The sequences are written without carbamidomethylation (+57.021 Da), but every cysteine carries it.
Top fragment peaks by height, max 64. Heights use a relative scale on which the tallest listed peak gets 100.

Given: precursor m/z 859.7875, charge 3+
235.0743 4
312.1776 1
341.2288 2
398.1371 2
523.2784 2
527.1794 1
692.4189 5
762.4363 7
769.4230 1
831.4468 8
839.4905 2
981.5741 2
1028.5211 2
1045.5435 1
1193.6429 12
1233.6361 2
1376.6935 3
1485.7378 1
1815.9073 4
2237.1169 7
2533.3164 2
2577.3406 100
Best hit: LARPTTELVYAESTPADQFRVGR
How sure: 0.90
PTMs: none; Elemental formula: C113H181N33O36; Calculated monoisotopic mass: 2576.3347 Da; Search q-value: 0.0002; From protein: Transketolase, C-terminal subunit (tktB, A0A060HS98); Position in protein: 168-190; Protein's organism: Nitrososphaera viennensis; Order not shown by the fragments: L1-R3, P4-E7, L8-V9, Y10-E12, S13-T14, P15-D17, Q18-R23
Ions assigned: parent at 2577.34, y6 at 762.44, y20 at 2237.12, b17 at 1815.91, b3 at 341.23, b9 at 981.57, y11 at 1233.64, y9-NH3 at 1028.52, y9²⁺ at 523.28, b7 at 769.42, y9 at 1045.54, b6-NH3²⁺ at 312.18

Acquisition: Sample origin: Nitrososphaera viennensis EN76. Sample conditions: strain: EN76; material: cells; treatment: copper limitation (TETA chelator); time: 13 days; extract: TRIzol protein extract. The digesting enzyme was trypsin. What were the spectra measured on? Q Exactive Plus. Multiply charged fragments may be listed at their singly charged m/z, since the data were charge-deconvoluted.